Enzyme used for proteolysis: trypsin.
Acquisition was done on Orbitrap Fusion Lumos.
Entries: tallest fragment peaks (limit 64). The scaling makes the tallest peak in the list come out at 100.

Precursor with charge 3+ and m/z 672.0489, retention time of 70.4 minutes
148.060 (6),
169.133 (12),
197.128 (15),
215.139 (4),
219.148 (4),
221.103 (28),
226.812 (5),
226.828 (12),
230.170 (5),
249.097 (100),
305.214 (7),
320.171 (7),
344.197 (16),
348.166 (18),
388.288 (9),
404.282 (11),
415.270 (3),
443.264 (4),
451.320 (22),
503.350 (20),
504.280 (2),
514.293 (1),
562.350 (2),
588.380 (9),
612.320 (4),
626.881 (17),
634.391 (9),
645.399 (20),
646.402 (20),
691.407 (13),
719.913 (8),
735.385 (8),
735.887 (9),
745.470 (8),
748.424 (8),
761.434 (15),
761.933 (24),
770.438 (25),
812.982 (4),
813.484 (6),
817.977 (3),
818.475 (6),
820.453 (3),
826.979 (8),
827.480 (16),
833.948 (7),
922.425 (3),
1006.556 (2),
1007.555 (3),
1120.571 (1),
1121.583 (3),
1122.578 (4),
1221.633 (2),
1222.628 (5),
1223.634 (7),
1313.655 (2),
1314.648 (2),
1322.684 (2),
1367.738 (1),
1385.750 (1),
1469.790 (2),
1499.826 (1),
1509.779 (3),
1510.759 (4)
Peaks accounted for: 148.060 [y1] | 404.282 [b1] | 503.350 [b2] | 634.391 [b3] | 691.407 [b4] | 820.453 [b5] | 626.881 [b6²⁺] | 719.913 [b8²⁺] | 770.438 [b9²⁺] | 826.979 [b10²⁺] | 761.434 [b9-H2O²⁺] | 817.977 [b10-H2O²⁺] | 305.214 [whole tag] | 761.933 [b9-H2O²⁺ 13C] | 827.480 [b10²⁺ 13C]
Sequences that fit:
  (tmtpro)-VVMGEK(tmtpro)EGTLITE [confident]
Calculated monoisotopic mass: 2013.1313 Da
Mass error: -3.2 ppm
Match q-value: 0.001
Observed mass: 2013.125 Da
Order not fixed by the main ion series: E7-G8, I11-T12